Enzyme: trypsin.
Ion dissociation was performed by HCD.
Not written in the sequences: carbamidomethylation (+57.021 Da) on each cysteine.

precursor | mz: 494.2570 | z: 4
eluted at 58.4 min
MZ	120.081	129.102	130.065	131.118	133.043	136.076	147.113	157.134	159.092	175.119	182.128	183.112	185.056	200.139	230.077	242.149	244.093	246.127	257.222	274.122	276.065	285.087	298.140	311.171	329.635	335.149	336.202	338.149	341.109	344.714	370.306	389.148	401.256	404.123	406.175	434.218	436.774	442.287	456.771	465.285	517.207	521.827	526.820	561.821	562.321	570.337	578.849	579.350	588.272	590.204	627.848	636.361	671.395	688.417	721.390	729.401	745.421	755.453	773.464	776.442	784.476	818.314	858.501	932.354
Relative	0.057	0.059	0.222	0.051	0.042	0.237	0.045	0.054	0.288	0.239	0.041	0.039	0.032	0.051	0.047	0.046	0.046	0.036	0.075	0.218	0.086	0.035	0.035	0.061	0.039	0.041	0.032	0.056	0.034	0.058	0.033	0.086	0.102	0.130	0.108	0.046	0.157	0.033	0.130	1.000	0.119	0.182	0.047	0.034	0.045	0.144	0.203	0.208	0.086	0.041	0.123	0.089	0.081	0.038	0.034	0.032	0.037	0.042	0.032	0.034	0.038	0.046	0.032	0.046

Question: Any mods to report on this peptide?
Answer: Modifications to report: none.

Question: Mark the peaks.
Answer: 175.119 is y1 +R | 688.417 is y5 | 344.714 is y5^2 | 401.256 is y6^2 +L | 436.774 is y7^2 +A | 465.285 is y8^2 +G | 521.827 is y9^2 +L | 578.849 is y10^2 +N | 636.361 is y11^2 +D | 729.401 is y12^2 +W | 274.122 is b2 +IC | 389.148 is b3 +D | 517.207 is b4 +Q | 818.314 is b6 +WD | 932.354 is b7 +N | 442.287 is y3-NH3 | 671.395 is y5-NH3 | 336.202 is y5-NH3^2 | 784.476 is y6-NH3 | 456.771 is y8-NH3^2 | 627.848 is y11-NH3^2 | 246.127 is a2 | 230.077 is int(DN) | 242.149 is int(LGA) | 244.093 is int(DQ) | 276.065 is int(CD) | 404.123 is int(CDQ) | 590.204 is int(CDQW) | 133.043 is C(cam) immonium | 159.092 is W immonium | 579.350 is y10^2 iso1

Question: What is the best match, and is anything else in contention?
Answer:
1. ICDQWDNLGALTQKRR (very high)

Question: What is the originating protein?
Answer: Alpha-actinin-1 (ACTN1, P12814), residues 479 to 494.

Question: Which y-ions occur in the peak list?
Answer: y1, y5, y6, y7, y8, y9, y10, y11 and y12.